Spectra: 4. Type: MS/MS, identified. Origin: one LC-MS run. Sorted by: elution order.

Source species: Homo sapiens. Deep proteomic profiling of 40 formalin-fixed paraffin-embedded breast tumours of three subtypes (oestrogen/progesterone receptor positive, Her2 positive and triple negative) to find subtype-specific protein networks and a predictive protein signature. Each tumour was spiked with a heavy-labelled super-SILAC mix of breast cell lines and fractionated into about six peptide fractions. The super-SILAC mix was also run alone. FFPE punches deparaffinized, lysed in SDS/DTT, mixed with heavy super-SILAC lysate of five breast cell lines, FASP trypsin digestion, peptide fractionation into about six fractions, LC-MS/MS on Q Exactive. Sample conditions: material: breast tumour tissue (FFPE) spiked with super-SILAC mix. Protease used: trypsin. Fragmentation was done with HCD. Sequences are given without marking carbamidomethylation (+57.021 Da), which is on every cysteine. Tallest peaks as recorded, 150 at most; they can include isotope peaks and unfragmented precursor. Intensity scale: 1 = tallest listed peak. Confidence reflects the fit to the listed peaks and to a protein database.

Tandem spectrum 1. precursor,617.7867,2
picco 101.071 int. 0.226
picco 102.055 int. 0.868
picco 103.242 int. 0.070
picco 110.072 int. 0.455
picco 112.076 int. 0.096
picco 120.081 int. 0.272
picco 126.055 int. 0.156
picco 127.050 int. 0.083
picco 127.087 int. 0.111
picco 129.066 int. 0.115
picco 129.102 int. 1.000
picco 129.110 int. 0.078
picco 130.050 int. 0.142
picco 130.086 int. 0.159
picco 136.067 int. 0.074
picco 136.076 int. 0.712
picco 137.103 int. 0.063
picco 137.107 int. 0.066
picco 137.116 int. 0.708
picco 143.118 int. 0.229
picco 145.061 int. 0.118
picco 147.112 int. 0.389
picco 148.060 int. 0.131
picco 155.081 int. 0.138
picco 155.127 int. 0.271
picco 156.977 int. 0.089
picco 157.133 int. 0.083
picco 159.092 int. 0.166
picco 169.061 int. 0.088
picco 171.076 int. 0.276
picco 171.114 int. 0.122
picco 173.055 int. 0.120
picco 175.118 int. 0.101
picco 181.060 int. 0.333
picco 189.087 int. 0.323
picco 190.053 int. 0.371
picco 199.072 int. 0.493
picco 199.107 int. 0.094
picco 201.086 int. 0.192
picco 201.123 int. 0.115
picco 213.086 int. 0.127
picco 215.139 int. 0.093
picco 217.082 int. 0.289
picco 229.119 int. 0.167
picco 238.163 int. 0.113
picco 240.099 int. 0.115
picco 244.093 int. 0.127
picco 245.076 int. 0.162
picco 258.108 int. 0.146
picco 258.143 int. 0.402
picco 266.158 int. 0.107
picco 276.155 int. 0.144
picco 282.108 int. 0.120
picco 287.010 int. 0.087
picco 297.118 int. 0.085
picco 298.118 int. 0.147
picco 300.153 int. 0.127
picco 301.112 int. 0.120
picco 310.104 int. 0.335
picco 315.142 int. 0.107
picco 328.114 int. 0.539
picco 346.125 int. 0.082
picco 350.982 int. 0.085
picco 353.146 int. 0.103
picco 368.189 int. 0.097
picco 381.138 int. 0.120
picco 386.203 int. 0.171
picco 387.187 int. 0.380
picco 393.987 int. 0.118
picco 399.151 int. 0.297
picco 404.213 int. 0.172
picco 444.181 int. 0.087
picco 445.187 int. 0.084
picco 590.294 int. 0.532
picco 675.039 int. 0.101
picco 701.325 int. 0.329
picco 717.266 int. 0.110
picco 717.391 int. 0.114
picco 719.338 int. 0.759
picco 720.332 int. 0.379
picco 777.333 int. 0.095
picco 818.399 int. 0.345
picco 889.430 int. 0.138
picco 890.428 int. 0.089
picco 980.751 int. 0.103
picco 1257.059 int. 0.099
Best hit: ESEAVEWQQ[+0.9840]K
Estimated confidence: 0.99
Modified residues: deamidation on Q9; Bond coverage: 8 of 9
Matched peaks: y1-H2O+ at 129.102; a1+ at 102.055; y5+ at 719.338; b3-H2O+ at 328.114; y4+ at 590.294; b2-H2O+ at 199.072; y2-H2O+ at 258.143; y1+ at 147.112; y3-NH3+ at 387.187; y6+ at 818.399; y5-H2O+ at 701.325; a2+ at 189.087; b4-H2O+ at 399.151; b2+ at 217.082; immonium Q at 101.071; y3+ at 404.213; y3-H2O+ at 386.203; immonium W at 159.092; y1-NH3+ at 130.086; y2+ at 276.155; y7+ at 889.430; EAV internal at 300.153; y7+ 13C at 890.428; b3+ at 346.125

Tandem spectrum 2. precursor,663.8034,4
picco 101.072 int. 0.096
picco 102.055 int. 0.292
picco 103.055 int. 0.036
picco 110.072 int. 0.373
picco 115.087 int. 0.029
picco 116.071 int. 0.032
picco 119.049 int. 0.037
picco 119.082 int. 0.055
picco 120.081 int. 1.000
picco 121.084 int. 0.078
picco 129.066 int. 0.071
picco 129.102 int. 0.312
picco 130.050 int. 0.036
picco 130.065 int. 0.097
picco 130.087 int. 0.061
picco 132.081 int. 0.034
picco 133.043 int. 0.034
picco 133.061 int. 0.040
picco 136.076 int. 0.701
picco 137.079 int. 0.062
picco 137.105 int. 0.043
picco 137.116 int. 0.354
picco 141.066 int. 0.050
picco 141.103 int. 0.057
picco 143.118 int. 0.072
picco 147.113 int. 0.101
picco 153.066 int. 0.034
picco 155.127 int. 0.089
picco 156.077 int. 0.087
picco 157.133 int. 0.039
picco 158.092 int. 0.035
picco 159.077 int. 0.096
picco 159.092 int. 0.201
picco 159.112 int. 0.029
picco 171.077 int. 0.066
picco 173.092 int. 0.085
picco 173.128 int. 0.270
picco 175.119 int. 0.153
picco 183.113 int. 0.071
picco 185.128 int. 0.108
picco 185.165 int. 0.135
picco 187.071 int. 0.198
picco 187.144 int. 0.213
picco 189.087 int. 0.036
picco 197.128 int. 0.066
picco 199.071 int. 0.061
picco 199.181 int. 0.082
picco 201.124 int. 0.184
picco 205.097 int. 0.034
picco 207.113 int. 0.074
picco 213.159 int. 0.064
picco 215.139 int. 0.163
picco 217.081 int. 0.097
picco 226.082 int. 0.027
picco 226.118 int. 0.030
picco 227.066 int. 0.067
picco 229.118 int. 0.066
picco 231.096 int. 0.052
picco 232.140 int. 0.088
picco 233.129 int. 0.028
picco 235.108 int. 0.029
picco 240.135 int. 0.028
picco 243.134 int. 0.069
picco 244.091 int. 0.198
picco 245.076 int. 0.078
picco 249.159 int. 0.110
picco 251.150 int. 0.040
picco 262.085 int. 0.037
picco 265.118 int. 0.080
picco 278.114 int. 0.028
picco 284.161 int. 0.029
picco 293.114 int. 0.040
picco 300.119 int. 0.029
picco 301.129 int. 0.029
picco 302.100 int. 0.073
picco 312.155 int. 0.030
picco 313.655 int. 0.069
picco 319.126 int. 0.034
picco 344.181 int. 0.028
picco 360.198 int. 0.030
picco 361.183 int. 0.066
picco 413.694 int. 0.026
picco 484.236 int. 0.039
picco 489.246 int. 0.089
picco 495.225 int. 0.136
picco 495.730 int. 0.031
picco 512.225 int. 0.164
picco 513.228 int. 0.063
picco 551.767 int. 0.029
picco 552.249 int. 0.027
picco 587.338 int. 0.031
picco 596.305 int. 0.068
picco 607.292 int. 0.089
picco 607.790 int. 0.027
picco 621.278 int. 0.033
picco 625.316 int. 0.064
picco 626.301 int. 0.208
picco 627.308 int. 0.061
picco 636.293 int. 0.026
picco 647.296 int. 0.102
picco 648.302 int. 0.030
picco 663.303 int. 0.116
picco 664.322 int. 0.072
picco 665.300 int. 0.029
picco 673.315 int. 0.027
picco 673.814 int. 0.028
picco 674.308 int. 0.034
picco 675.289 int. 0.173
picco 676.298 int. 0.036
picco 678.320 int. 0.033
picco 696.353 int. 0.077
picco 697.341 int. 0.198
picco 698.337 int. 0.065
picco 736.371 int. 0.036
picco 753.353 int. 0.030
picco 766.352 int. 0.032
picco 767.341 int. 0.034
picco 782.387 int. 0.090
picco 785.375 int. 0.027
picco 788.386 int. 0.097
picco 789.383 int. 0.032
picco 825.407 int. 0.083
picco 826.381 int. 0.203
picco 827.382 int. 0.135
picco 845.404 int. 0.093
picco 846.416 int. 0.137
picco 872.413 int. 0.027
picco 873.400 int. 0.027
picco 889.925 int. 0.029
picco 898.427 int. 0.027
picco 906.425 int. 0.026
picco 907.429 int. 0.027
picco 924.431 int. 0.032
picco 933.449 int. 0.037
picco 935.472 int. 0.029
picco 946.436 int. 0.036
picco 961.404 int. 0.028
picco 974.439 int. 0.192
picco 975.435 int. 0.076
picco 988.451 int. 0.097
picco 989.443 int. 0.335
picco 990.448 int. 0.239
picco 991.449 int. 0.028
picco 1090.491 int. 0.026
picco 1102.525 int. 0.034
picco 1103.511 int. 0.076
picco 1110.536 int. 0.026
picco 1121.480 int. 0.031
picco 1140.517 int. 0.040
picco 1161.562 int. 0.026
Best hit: TCLHYLGEFGEDQIYEAHQQ[+0.9840]GR
Estimated confidence: 0.95
Modified residues: deamidation on Q20; Bond coverage: 17 of 21
Matched peaks: immonium F at 120.081; immonium Y at 136.076; immonium H at 110.072; y8+ at 989.443; immonium E at 102.055; y8+ 13C at 990.448; y5+ at 626.301; y7+ at 826.381; GE internal at 187.071; y6+ at 697.341; DQ internal at 244.091; b8+ at 974.439; b5+ at 675.289; b4+ at 512.225; y1+ at 175.119; y8++ at 495.225; y7+ 13C at 827.382; a5+ at 647.296; b6+ at 788.386; ED-CO internal at 217.081; immonium Q at 101.072; GE-CO internal at 159.077; b7+ at 845.404; y10-NH3++ at 607.292; y4+ at 489.246; y2+ at 232.140; YE-CO internal at 265.118; immonium F 13C at 121.084; ED internal at 245.076; b9-H2O+ at 1103.511; b8+ 13C at 975.435; GED internal at 302.100; y5++ at 313.655; ED-H2O internal at 227.066; y3+ at 361.183; b4+ 13C at 513.228; immonium Y 13C at 137.079; y5+ 13C at 627.308; LH internal at 251.150; YE internal at 293.114; a4+ at 484.236; b2+ at 262.085; b5+ 13C at 676.298; y1-NH3+ at 158.092; FG internal at 205.097; y9+ at 1102.525; immonium C(cam) at 133.043; b6+ 13C at 789.383; y13++ at 766.352; y8++ 13C at 495.730; a5+ 13C at 648.302; y9++ at 551.767; HY internal at 301.129; y8+ 13C2 at 991.449; y11++ 13C at 673.814; b9-H2O++ at 552.249; y11++ at 673.315; y10-NH3++ 13C at 607.790; y7++ at 413.694

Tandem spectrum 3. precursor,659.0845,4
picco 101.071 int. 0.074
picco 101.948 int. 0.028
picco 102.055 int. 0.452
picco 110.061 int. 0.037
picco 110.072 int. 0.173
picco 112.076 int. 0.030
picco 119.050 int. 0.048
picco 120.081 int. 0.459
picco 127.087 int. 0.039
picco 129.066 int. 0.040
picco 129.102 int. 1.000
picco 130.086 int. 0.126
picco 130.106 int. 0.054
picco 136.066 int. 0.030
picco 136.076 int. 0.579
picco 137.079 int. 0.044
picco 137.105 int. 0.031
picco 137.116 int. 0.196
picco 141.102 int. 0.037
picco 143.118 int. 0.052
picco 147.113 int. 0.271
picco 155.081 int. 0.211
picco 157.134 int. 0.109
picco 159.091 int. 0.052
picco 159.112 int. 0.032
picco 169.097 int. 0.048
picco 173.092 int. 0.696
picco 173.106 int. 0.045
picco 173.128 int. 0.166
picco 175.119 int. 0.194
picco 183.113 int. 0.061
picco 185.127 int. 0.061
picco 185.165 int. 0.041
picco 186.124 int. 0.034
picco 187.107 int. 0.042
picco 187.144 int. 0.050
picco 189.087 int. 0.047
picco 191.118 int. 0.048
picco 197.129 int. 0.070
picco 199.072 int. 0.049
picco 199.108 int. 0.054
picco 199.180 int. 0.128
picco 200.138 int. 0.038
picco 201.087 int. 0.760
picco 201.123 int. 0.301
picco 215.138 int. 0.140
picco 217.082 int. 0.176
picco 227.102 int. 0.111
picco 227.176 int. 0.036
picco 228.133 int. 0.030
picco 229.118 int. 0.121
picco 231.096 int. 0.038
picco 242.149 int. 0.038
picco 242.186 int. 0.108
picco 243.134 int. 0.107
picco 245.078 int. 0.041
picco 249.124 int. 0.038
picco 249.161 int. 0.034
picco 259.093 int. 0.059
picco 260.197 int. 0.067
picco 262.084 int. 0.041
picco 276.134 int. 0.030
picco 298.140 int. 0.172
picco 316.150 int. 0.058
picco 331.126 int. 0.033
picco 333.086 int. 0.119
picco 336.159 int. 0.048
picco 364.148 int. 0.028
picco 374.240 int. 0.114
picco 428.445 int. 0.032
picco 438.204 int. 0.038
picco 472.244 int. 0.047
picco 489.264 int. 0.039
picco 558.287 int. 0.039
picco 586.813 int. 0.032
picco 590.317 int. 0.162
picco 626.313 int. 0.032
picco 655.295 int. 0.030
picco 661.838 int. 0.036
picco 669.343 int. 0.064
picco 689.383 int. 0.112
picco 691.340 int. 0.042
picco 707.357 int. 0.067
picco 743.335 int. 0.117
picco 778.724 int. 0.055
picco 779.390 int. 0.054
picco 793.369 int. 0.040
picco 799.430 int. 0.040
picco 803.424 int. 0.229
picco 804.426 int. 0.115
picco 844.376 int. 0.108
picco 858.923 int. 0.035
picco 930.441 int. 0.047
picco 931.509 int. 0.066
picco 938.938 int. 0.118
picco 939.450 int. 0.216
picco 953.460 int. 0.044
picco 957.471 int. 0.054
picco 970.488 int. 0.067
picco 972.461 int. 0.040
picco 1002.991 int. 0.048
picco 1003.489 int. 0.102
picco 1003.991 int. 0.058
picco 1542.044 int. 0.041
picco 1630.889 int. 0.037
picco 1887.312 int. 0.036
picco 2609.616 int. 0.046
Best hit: AEVSELKCGDLEEELKNVTN[+0.9840]NLK
Estimated confidence: 0.90
Other possibilities: AEVSELKCGDLEEELKNVTNN[+0.9840]LK (0.05)
Modified residues: deamidation on N20; Bond coverage: 13 of 22
Matched peaks for the leading candidate: y1-H2O+ at 129.102; b2+ at 201.087; a2+ at 173.092; immonium E at 102.055; y1+ at 147.113; y7+ at 803.424; EVS-H2O internal at 298.140; y5+ at 590.317; y1-NH3+ at 130.086; CGD internal at 333.086; y16++ at 938.938; y7+ 13C at 804.426; y3+ at 374.240; y6+ at 689.383; y2-H2O+ at 242.186; y17++ 13C at 1003.489; y12-H2O++ at 707.357; y2+ at 260.197; y8+ at 931.509; EVS internal at 316.150; y17++ 13C2 at 1003.991; y20+++ at 778.724; y1-H2O+ 13C at 130.106; y17++ at 1002.991; y16-NH3++ at 930.441; y4-NH3+ at 472.244; y4+ at 489.264; y15++ at 858.923; TN[+0.9840]N internal at 331.126; y16+++ at 626.313

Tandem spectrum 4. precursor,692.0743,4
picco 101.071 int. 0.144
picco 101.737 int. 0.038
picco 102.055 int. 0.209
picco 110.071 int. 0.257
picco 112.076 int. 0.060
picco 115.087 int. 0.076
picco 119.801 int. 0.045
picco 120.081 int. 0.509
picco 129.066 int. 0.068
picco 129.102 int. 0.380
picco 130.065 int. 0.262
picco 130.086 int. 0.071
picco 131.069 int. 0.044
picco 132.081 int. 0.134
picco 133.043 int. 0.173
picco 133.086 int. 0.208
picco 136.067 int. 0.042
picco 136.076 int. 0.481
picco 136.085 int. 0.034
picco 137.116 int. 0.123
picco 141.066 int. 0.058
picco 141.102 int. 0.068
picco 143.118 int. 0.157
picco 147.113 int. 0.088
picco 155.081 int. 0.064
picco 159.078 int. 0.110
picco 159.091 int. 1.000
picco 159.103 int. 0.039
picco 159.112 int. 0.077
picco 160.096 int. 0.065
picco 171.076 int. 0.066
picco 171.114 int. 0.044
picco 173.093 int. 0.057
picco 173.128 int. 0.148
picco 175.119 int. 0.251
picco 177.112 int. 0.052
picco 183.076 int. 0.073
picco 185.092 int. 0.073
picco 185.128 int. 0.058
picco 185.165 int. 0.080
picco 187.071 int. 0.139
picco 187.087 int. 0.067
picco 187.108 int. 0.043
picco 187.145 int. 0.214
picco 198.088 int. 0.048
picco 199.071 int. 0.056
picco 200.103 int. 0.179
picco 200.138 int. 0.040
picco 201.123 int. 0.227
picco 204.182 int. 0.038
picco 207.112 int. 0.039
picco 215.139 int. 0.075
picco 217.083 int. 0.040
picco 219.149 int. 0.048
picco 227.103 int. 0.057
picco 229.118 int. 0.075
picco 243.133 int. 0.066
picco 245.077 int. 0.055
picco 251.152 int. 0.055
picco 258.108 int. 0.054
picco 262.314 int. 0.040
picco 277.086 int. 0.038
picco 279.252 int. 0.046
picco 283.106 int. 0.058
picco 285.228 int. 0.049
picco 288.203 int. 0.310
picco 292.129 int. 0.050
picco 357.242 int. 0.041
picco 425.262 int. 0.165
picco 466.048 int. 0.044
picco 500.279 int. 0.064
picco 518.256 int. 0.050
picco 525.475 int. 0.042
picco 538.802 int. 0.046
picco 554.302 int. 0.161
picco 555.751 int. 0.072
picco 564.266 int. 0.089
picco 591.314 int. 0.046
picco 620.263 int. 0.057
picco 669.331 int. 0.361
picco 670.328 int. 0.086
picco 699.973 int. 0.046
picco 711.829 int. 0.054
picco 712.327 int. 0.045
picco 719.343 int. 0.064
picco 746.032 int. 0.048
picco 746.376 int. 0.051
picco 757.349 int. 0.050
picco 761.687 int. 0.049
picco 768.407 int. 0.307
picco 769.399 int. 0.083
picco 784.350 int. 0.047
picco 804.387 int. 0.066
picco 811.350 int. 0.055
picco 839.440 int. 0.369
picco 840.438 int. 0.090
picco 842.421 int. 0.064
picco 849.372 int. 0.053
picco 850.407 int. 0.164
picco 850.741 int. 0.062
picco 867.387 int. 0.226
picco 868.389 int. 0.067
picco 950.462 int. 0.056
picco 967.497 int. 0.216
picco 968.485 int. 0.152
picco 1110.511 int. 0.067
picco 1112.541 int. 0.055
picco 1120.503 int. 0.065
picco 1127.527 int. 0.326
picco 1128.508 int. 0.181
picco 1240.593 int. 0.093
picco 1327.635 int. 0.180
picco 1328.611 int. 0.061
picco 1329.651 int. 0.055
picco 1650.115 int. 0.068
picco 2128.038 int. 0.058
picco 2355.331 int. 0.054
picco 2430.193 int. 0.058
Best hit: M[+15.9949]EKLEGYWGEAQSLCQAVDEHLR
Estimated confidence: 0.99
Modified residues: oxidation on M1; Bond coverage: 16 of 22
Matched peaks: immonium W at 159.091; immonium Y at 136.076; y7+ at 839.440; y5+ at 669.331; y9+ at 1127.527; y2+ at 288.203; y6+ at 768.407; immonium H at 110.071; y1+ at 175.119; SL internal at 201.123; b7+ at 867.387; y8+ at 967.497; immonium E at 102.055; y11+ at 1327.635; AQ internal at 200.103; immonium C(cam) at 133.043; y3+ at 425.262; y4+ at 554.302; AV-CO internal at 143.118; SL-CO internal at 173.128; immonium Q at 101.071; EG internal at 187.071; EG-CO internal at 159.078; y10+ at 1240.593; y7+ 13C at 840.438; y9++ at 564.266; y5+ 13C at 670.328; LE-CO internal at 215.139; b9++ at 555.751; b7+ 13C at 868.389; b9+ at 1110.511; LE internal at 243.133; immonium W 13C at 160.096; y12-H2O++ at 719.343; b10++ at 620.263; y8-NH3+ at 950.462; DE internal at 245.077; b14-NH3++ at 811.350; HL internal at 251.152; GEA internal at 258.108; b7-H2O+ at 849.372; b4+ at 518.256; AV internal at 171.114; DE-CO internal at 217.083; b2+ at 277.086